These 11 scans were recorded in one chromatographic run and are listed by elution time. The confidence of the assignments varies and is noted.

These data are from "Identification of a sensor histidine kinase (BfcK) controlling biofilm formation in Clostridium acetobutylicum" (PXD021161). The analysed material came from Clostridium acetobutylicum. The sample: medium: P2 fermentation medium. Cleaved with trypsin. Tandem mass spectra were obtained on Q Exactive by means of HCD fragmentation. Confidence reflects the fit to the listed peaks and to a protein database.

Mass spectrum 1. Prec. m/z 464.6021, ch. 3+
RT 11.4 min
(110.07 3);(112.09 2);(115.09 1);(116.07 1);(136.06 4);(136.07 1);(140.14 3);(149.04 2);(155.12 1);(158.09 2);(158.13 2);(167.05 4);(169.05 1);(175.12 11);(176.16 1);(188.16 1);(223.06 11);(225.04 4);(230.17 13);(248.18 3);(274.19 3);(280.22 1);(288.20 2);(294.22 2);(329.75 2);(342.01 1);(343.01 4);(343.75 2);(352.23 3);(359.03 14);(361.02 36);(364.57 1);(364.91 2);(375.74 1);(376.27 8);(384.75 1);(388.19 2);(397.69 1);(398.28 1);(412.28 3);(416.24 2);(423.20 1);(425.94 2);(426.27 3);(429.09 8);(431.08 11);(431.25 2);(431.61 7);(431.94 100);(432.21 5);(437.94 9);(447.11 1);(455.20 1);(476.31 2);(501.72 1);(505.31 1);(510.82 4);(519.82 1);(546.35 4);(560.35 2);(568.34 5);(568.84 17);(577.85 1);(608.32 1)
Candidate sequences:
1. [+229.1629]-K[+229.1629]VHQS[+79.9663]VR 80%
Fragment matches: 431.94 precursor-H3PO4³⁺ | 230.17 intact tag | 175.12 y(1) | 510.82 b(5)-H3PO4²⁺ | 274.19 y(2) | 412.28 b(3)²⁺ | 110.07 imm(H) | 343.75 b(2)²⁺ | 294.22 b(1)²⁺ | 112.09 imm(R-NH3) | 158.09 y(1)-NH3 | 560.35 b(6)-H3PO4²⁺ | 476.31 b(4)²⁺ | 608.32 y(5)-H3PO4

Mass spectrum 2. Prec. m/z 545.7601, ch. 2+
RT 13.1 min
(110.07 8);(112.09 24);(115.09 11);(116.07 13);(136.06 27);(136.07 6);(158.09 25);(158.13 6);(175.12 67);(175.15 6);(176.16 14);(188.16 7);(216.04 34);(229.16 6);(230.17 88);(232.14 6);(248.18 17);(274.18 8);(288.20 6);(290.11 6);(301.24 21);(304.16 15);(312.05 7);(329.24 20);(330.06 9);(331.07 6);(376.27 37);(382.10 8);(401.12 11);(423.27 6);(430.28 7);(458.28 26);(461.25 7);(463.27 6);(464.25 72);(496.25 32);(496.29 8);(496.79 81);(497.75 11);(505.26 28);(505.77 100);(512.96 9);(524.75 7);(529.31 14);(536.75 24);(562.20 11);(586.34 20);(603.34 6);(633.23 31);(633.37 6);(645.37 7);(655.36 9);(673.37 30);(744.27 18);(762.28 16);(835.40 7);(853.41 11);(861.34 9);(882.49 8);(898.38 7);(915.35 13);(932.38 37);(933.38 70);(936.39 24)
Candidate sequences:
1. [+229.1629]-VEAGSY[+79.9663]R 99%
Species: Clostridium acetobutylicum; Order not fixed by the main ion series: none
Fragment matches: 230.17 intact tag | 175.12 y(1) | 216.04 imm(Y(ph)) | 633.23 y(5) | 673.37 b(5) | 458.28 b(2) | 158.09 y(1)-NH3 | 536.75 precursor-H2O²⁺ | 112.09 imm(R-NH3) | 301.24 a(1) | 329.24 b(1) | 586.34 b(4) | 744.27 y(6)-H2O | 762.28 y(6) | 529.31 b(3) | 401.12 y(2)-NH3 | 562.20 y(4) | 655.36 b(5)-H2O | 898.38 b(6)-H2O | 645.37 a(5) | 430.28 a(2) | 136.07 imm(Y)

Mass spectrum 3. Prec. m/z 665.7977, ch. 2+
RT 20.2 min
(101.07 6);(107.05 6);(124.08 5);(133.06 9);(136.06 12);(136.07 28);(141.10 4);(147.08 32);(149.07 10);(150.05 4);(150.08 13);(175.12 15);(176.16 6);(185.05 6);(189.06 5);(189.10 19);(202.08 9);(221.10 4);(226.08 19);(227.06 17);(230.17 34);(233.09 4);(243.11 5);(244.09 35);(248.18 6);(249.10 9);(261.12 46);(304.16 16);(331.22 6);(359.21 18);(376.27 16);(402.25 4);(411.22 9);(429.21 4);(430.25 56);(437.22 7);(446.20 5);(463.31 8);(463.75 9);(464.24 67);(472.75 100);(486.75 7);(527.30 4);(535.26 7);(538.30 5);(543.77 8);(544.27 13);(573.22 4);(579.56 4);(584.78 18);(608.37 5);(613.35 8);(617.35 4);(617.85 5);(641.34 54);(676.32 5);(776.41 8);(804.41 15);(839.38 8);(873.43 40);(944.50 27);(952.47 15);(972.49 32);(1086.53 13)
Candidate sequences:
1. [+229.1629]-EAPNYS[+79.9663]VNQ 99%
Species: Clostridium acetobutylicum; Order not fixed by the main ion series: S6-V7
Fragment matches: 430.25 b(2) | 641.34 b(4) | 261.12 y(2) | 873.43 b(6)-H3PO4 | 244.09 y(2)-NH3 | 230.17 intact tag | 147.08 y(1) | 972.49 b(7)-H3PO4 | 136.07 imm(Y) | 359.21 b(1) | 804.41 b(5) | 1086.53 b(8)-H3PO4 | 776.41 a(5) | 613.35 a(4) | 101.07 imm(Q) | 331.22 a(1) | 243.11 y(2)-H2O | 446.20 internal APNY | 402.25 a(2) | 527.30 b(3) | 429.21 y(4)-H3PO4

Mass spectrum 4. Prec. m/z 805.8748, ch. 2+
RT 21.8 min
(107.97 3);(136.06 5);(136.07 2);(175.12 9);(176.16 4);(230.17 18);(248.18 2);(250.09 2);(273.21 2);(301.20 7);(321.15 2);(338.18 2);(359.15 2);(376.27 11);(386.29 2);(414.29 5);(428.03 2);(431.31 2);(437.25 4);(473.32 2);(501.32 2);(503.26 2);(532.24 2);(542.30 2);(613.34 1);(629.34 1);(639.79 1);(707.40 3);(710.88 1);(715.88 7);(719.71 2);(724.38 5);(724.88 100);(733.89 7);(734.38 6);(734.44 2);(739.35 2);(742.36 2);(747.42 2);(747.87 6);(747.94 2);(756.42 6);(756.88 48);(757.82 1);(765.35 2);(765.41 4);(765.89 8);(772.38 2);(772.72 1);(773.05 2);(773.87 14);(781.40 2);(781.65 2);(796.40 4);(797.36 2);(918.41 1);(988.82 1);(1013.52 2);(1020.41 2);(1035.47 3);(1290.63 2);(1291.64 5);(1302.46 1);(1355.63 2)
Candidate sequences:
1. [+229.1629]-AISM[+15.9949]GS[+79.9663]TNSVYR 65%
2. [+229.1629]-AISM[+15.9949]GST[+79.9663]NSVYR 15%
3. [+229.1629]-AISM[+15.9949]GSTNS[+79.9663]VYR 15%
Species: Clostridium acetobutylicum
Fragment matches (top candidate): 756.88 precursor-H3PO4²⁺ | 230.17 intact tag | 773.87 precursor-CH4SO²⁺ | 175.12 y(1) | 301.20 b(1) | 414.29 b(2) | 437.25 y(3) | 338.18 y(2) | 386.29 a(2) | 501.32 b(3) | 473.32 a(3) | 321.15 y(2)-NH3 | 136.07 imm(Y) | 273.21 a(1)

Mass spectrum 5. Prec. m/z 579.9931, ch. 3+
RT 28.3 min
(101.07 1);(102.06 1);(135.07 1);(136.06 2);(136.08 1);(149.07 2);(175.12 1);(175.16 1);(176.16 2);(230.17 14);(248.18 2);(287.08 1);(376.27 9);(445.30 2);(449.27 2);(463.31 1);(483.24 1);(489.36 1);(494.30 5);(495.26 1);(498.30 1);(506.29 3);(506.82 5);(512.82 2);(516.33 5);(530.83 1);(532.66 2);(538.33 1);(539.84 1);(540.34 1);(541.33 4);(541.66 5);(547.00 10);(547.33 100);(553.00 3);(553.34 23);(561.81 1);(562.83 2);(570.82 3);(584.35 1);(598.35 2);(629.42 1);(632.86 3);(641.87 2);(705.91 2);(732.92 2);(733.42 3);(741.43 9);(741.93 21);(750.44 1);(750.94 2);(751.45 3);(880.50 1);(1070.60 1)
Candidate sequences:
1. [+229.1629]-AIRPTENLAS[+79.9663]K[+229.1629] 99%
Species: Clostridium acetobutylicum; Order not fixed by the main ion series: A1-E6
Fragment matches: 547.33 precursor-H3PO4³⁺ | 230.17 intact tag | 376.27 y(1) | 516.33 y(3)-H3PO4 | 632.86 b(10)-H3PO4²⁺ | 506.29 b(7)²⁺ | 598.35 b(9)²⁺ | 445.30 y(2)-H3PO4 | 449.27 b(6)²⁺ | 562.83 b(8)²⁺ | 629.42 y(4)-H3PO4 | 1070.60 y(8)-H3PO4 | 102.06 imm(E) | 880.50 b(6)-NH3

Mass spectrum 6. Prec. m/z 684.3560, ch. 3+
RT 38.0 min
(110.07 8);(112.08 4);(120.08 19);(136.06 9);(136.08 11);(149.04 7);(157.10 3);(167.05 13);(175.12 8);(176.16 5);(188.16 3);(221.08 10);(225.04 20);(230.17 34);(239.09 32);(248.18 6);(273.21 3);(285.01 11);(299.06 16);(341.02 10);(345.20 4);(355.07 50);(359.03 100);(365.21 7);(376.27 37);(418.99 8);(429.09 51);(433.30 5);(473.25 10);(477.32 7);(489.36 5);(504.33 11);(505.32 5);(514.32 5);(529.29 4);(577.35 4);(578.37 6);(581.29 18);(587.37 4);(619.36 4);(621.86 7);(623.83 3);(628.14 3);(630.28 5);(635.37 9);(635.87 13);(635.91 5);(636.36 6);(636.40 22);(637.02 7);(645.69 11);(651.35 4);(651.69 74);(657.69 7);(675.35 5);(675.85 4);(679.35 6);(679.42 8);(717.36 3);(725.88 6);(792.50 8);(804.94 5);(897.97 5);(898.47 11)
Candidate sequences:
1. [+229.1629]-DLRDFS[+79.9663]TDITTTK[+229.1629] 95%
2. [+229.1629]-DLRDFST[+79.9663]DITTTK[+229.1629] 5%
Species: Clostridium acetobutylicum; Order not fixed by the main ion series: L2-D4, F5-D8
Fragment matches (top candidate): 651.69 precursor-H3PO4³⁺ | 376.27 y(1) | 230.17 intact tag | 120.08 imm(F) | 581.29 b(8)-H3PO4²⁺ | 473.25 b(6)-H3PO4²⁺ | 792.50 y(5) | 679.42 y(4) | 365.21 b(4)²⁺ | 477.32 y(2) | 578.37 y(3) | 804.94 y(12)-H3PO4²⁺ | 630.28 b(8)²⁺ | 345.20 b(1)

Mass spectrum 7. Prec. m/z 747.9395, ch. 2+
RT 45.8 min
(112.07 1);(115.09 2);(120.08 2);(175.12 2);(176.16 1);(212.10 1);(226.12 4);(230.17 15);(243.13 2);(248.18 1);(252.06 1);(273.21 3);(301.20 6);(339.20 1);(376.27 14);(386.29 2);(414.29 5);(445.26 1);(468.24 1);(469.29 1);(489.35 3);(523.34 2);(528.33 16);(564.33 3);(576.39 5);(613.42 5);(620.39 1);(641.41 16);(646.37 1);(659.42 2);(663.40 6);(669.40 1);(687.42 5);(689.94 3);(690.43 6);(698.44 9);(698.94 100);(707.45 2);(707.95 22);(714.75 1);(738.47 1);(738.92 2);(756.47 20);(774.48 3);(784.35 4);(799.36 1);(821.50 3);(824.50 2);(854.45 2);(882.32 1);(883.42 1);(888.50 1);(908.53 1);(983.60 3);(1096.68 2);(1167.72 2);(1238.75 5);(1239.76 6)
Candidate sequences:
1. [+229.1629]-ALNIPT[+79.9663]SIK[+229.1629] 98%
Species: Clostridium acetobutylicum; Order not fixed by the main ion series: none
Fragment matches: 698.94 precursor-H3PO4²⁺ | 756.47 y(5)-H3PO4 | 528.33 b(3) | 641.41 b(4) | 230.17 intact tag | 376.27 y(1) | 301.20 b(1) | 414.29 b(2) | 613.42 a(4) | 576.39 y(3) | 489.35 y(2) | 821.50 b(6)-H3PO4 | 273.21 a(1) | 983.60 y(7)-H3PO4 | 1096.68 y(8)-H3PO4 | 659.42 y(4)-H3PO4 | 738.92 precursor-H2O²⁺ | 386.29 a(2) | 854.45 y(5) | 908.53 b(7)-H3PO4 | 738.47 b(5)

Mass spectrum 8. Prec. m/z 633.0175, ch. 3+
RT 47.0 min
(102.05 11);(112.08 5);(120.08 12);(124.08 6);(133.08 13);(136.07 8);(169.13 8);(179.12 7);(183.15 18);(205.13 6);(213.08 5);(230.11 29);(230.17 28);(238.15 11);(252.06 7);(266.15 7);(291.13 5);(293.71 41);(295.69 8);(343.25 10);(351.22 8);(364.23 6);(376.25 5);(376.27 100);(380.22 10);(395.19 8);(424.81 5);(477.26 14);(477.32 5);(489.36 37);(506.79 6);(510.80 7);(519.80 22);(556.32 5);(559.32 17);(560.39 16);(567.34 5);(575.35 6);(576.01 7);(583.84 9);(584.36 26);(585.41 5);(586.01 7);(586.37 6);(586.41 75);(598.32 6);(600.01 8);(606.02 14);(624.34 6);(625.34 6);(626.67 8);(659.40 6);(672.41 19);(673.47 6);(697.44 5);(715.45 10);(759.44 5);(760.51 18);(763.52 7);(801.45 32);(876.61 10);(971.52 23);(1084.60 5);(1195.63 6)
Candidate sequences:
1. [+229.1629]-ISELETS[+79.9663]LEPIK[+229.1629] 55%
2. [+229.1629]-ISELET[+79.9663]SLEPIK[+229.1629] 45%
Species: Clostridium acetobutylicum
Fragment matches (top candidate): 376.27 y(1) | 586.41 y(3) | 293.71 y(3)²⁺ | 489.36 y(2) | 801.45 b(5) | 230.17 intact tag | 971.52 b(7)-H3PO4 | 672.41 b(4) | 559.32 b(3) | 102.05 imm(E) | 343.25 b(1) | 715.45 y(4) | 697.44 y(4)-H2O | 1084.60 b(8)-H3PO4

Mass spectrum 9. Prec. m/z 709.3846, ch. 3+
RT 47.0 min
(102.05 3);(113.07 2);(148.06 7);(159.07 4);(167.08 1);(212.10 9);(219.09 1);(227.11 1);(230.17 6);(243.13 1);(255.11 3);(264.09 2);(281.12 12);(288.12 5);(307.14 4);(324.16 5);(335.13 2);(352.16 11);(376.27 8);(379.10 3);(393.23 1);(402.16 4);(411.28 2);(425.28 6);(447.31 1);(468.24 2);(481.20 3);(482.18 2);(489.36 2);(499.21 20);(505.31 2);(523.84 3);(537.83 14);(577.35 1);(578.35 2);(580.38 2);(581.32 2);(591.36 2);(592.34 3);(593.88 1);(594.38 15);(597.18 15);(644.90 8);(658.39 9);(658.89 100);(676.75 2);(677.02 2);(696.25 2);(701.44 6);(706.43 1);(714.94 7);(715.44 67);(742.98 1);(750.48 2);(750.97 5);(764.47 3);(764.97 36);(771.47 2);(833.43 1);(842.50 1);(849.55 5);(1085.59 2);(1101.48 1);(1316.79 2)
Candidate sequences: unassigned

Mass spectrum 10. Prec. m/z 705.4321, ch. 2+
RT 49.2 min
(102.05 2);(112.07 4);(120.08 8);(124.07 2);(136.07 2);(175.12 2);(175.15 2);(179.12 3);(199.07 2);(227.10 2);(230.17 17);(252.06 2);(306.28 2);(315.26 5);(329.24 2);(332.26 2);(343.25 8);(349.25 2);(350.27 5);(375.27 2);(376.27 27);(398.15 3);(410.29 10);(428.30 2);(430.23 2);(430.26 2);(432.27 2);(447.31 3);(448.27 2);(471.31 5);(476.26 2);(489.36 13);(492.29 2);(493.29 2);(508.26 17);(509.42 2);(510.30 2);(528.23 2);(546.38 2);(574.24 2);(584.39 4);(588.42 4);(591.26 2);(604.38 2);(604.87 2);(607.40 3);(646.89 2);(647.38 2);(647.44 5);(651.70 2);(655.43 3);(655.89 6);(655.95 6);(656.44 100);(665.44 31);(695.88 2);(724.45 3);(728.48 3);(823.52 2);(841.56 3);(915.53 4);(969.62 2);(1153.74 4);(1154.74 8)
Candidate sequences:
1. [+229.1629]-IQLAS[+79.9663]VLK[+229.1629] 95%
Species: Clostridium acetobutylicum; Order not fixed by the main ion series: none
Fragment matches: 656.44 precursor-H3PO4²⁺ | 376.27 y(1) | 230.17 intact tag | 489.36 y(2) | 343.25 b(1) | 315.26 a(1) | 471.31 b(2) | 588.42 y(3) | 584.39 b(3) | 728.48 y(5)-H3PO4 | 724.45 b(5)-H3PO4 | 655.43 b(4) | 841.56 y(6)-H3PO4 | 823.52 b(6)-H3PO4 | 969.62 y(7)-H3PO4

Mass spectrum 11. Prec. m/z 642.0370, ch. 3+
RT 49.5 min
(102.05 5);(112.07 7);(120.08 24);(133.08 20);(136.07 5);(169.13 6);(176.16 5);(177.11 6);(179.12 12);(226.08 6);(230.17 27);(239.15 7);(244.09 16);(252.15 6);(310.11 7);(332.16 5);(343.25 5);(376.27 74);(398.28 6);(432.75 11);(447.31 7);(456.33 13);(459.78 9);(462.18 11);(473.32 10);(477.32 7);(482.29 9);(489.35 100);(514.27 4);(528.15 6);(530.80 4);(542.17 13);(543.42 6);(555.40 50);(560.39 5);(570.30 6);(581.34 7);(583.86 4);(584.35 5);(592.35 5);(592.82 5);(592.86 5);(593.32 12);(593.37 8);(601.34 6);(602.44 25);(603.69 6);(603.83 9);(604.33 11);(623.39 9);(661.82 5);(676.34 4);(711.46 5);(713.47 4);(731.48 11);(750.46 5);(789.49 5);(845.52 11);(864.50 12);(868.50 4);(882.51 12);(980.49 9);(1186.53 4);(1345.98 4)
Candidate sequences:
1. [+229.1629]-LLVSS[+79.9663]GNVNEIIK[+229.1629] 65%
2. [+229.1629]-LLVS[+79.9663]SGNVNEIIK[+229.1629] 30%
Species: Clostridium acetobutylicum
Fragment matches (top candidate): 489.35 y(2) | 376.27 y(1) | 555.40 b(3) | 230.17 intact tag | 602.44 y(3) | 244.09 internal NE | 456.33 b(2) | 882.51 b(7)-H3PO4 | 845.52 y(5) | 731.48 y(4) | 980.49 b(7) | 226.08 internal NE-H2O | 102.05 imm(E) | 343.25 b(1) | 711.46 b(5)-H3PO4 | 713.47 y(4)-H2O